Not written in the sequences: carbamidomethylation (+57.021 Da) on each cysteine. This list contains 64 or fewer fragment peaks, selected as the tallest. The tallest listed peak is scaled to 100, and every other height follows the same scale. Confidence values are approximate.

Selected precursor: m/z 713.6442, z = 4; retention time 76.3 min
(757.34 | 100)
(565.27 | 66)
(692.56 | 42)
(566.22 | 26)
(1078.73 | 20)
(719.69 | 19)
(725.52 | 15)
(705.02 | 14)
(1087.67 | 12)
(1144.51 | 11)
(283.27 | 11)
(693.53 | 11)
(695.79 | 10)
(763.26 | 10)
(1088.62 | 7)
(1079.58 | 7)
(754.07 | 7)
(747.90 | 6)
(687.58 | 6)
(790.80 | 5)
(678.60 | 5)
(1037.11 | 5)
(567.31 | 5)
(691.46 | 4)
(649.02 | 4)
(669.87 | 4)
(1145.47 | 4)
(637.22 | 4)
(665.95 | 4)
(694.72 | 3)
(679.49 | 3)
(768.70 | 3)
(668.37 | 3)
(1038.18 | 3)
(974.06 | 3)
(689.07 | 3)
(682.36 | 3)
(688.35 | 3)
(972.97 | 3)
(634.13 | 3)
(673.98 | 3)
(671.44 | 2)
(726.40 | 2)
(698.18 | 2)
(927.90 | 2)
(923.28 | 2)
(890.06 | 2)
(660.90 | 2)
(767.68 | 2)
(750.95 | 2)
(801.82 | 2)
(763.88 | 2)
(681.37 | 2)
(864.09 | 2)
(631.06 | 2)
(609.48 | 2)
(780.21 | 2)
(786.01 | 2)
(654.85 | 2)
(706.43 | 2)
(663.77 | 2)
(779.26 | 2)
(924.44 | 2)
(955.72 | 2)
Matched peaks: 565.27 (y5) | 283.27 (y5 2+) | 687.58 (b12 2+) | 972.97 (b17 2+) | 1037.11 (b18 2+ +Q) | 1087.67 (b19 2+ +T) | 725.52 (b19 3+) | 763.26 (b20 3+ +I) | 1078.73 (b19-H2O 2+) | 1144.51 (b10 or y20 2+) | 566.22 (y5 iso1)
Top hit: VTISYRPVIDKTLDDEVQTIPPVPR
Certainty: 0.90
Modified residues: none
Share of listed intensity explained: 35%
Bonds covered: 5 of 24

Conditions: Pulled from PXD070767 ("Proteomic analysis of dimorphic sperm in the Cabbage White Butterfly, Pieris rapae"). Species of origin: Pieris rapae rapae. Conditions of this sample: health: wild-caught adult male. Proteolysis: trypsin. Mass spectrometer: Orbitrap Fusion Lumos. Fragmentation method: CID. Low-resolution MS/MS; allow 0.5 m/z on fragment masses.